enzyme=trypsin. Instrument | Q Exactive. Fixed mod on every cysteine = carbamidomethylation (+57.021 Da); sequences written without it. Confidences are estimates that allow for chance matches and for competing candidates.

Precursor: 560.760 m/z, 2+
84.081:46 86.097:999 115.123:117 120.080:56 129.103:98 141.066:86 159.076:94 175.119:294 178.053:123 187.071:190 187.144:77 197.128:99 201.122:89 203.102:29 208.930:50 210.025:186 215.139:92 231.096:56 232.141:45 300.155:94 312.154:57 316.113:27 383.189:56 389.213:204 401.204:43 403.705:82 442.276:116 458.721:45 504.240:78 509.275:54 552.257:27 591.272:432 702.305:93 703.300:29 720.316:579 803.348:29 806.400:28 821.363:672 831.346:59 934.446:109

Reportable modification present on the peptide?
No.

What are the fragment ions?
* 175.119 = y1
* 389.213 = y3
* 504.240 = y4
* 591.272 = y5
* 720.316 = y6
* 821.363 = y7
* 934.446 = y8
* 187.071 = b2
* 300.155 = b3
* 401.204 = b4
* 702.305 = y6-H2O
* 803.348 = y7-H2O
* 458.721 = y8-H2O 2+
* 383.189 = b4-H2O
* 159.076 = a2
* 187.144 = int. LT-CO
* 197.128 = int. LT-H2O
* 203.102 = int. TE-CO
* 215.139 = int. LT
* 231.096 = int. TE
* 86.097 = Imm-L/I

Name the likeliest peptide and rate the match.
#1 ADLTESDVDR (99%)

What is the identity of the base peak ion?
The peak at m/z 86.097 comes from Imm-L/I, that is, the immonium ion of leucine or isoleucine.

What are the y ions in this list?
y1, y3, y4, y5, y6, y7 and y8.